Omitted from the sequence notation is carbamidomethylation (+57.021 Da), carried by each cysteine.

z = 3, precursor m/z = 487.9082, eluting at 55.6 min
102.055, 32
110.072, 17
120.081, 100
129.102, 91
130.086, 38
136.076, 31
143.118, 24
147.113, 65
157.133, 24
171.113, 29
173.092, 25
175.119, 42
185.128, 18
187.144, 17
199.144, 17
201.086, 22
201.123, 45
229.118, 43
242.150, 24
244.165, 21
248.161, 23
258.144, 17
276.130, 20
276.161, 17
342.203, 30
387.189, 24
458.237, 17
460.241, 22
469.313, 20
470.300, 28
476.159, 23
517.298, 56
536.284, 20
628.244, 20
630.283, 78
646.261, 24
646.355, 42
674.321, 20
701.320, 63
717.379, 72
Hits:
1) VATSDGDVAELQEK, 90%
PTMs: none
Calculated mass: 1460.6995 Da
Precursor mass error: +2.3 ppm
Explained intensity: 36%
Cleavages seen: 5 of 13
Assignments:
102.055,E immonium
129.102,y1-H2O
130.086,y1-NH3
143.118,a2
147.113,y1
171.113,b2
244.165,a3
258.144,y2-H2O
387.189,y3-NH3
517.298,y4
646.261,b7
717.379,y6

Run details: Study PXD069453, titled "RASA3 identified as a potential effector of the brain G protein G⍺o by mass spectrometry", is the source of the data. Sample species: Mus musculus. Sample conditions: material: whole brain lysate immunoprecipitate; treatment: control IgG IP; extract: gel plug in-gel tryptic digest. The peptides come from proteins digested with trypsin. For these measurements the instrument was Q Exactive Plus and fragmentation was done by HCD.